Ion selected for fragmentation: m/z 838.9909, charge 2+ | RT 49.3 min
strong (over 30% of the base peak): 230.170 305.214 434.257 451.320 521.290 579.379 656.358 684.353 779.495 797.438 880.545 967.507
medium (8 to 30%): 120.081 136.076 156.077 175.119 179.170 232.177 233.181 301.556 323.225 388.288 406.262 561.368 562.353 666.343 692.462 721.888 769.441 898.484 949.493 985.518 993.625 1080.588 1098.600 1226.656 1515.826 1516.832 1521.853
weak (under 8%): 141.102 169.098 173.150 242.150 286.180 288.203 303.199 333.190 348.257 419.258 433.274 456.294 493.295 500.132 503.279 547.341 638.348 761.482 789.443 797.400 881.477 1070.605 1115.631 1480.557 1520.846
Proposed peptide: [TMTpro]-ESYITSLQK[TMTpro] - 0.99
Modified residues: a TMTpro tag on the N-terminus and a TMTpro tag on K9 | Calculated mass: 1675.9642 Da | Cleavages seen: 8 of 8 | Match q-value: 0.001 | Protein match: A-kinase anchoring protein 9 (Akap9, A0A0G2K548) | Protein positions: 2674-2682 | Protein's organism: Rattus norvegicus
Annotated peaks:
| m/z | ion |
|---|---|
| 136.076 | immonium Y |
| 242.150 | internal LQ |
| 305.214 | whole tag |
| 406.262 | a1 |
| 434.257 | b1 |
| 451.320 | y1 |
| 493.295 | a2 |
| 503.279 | b2-H2O |
| 521.290 | b2 |
| 561.368 | y2-H2O |
| 562.353 | y2-NH3 |
| 579.379 | y2 |
| 656.358 | a3 |
| 666.343 | b3-H2O |
| 684.353 | b3 |
| 692.462 | y3 |
| 761.482 | y4-H2O |
| 769.441 | a4 |
| 779.495 | y4 |
| 797.438 | b4 |
| 880.545 | y5 |
| 898.484 | b5 |
| 967.507 | b6-H2O |
| 985.518 | b6 |
| 993.625 | y6 |
| 1070.605 | a7 |
| 1080.588 | b7-H2O |
| 1098.600 | b7 |
| 1226.656 | b8 |

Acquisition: The sample was obtained from Rattus norvegicus. Conditions of this sample: material: whole brain. Enzymatic digestion was performed using trypsin. Acquisition details: instrument Orbitrap Fusion, fragmentation HCD.